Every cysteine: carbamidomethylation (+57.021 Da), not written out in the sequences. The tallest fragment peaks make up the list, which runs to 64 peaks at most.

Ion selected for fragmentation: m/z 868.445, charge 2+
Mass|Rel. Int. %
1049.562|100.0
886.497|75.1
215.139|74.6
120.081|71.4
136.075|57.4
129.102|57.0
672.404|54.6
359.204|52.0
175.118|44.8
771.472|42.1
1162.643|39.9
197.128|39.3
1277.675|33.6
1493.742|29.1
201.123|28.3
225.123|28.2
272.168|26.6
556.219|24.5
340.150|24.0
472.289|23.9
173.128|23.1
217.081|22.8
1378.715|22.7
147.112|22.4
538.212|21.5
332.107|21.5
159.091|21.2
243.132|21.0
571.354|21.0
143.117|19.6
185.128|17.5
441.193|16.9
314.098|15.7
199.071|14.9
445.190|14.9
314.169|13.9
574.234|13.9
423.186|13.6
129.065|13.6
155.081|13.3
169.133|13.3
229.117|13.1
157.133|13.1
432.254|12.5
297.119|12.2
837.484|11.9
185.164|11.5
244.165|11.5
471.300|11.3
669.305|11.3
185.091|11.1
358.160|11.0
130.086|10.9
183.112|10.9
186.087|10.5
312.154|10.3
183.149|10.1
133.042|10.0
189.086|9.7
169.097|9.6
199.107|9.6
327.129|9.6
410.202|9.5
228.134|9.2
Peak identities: y(9) at 1049.562, y(8) at 886.497, a(2) at 215.139, imm Y at 136.075, y(6) at 672.404, y(3) at 359.204, y(1) at 175.118, y(7) at 771.472, y(10) at 1162.643, y(11) at 1277.675, y(13) at 1493.742, internal VT at 201.123, b(2)-H2O at 225.123, y(2) at 272.168, b(5)-H2O at 556.219, b(3)-H2O at 340.150, y(4) at 472.289, internal VT-CO at 173.128, internal DT at 217.081, y(12) at 1378.715, internal DTD at 332.107, b(2) at 243.132, y(5) at 571.354, b(4)-H2O at 441.193, internal DTD-H2O at 314.098, internal DT-H2O at 199.071, internal IDTD at 445.190, b(5) at 574.234, internal ID at 229.117, b(6)-H2O at 669.305, internal SP at 185.091, b(3) at 358.160, internal VT-H2O at 183.112, internal DT-CO at 189.086
Putative peptide: EIDTDLYDVTVISPR, confident, 99%
Calculated monoisotopic mass: 1734.8676 Da
Bond coverage: 13 of 14
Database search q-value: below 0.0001
From protein: NADH:ubiquinone reductase (non-electrogenic) (PTTT1_LOCUS53510, A0A8J9TFD5)
Residues: 191-205
Precursor neutral mass: 1734.875 Da
Order not fixed by the main ion series: E1-I2

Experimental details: organism=Phaeodactylum tricornutum. Recorded for this sample: material: cells. enzyme=trypsin. The experiment used Q Exactive Plus as its mass spectrometer.